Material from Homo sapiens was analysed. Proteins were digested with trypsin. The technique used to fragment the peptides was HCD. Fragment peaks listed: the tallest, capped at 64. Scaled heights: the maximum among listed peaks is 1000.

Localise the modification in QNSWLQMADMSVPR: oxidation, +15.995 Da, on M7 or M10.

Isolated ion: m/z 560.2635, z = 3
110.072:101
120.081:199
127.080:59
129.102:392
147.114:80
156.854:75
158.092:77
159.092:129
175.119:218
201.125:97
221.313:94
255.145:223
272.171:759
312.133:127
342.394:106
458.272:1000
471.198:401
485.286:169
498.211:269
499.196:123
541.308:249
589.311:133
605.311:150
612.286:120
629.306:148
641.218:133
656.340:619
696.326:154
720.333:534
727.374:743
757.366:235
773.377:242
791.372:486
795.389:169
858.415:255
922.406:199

It sits on M10: QNSWLQMADM[Oxidation]SVPR. Judged by y5 at 605.311, y6 at 720.333 and y7 at 791.372, the fit is to M10 and not to M7.

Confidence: 99%
Explained peaks: {"158.092": "y1-NH3", "159.092": "immonium W", "175.119": "y1", "255.145": "y2-NH3", "272.171": "y2", "312.133": "b3-H2O", "458.272": "y4", "498.211": "b4-H2O", "499.196": "b4-NH3", "541.308": "y5-CH4SO", "605.311": "y5", "612.286": "b5-NH3", "629.306": "b5", "656.340": "y6-CH4SO", "720.333": "y6", "727.374": "y7-CH4SO", "757.366": "b6", "791.372": "y7", "858.415": "y8-CH4SO", "922.406": "y8"}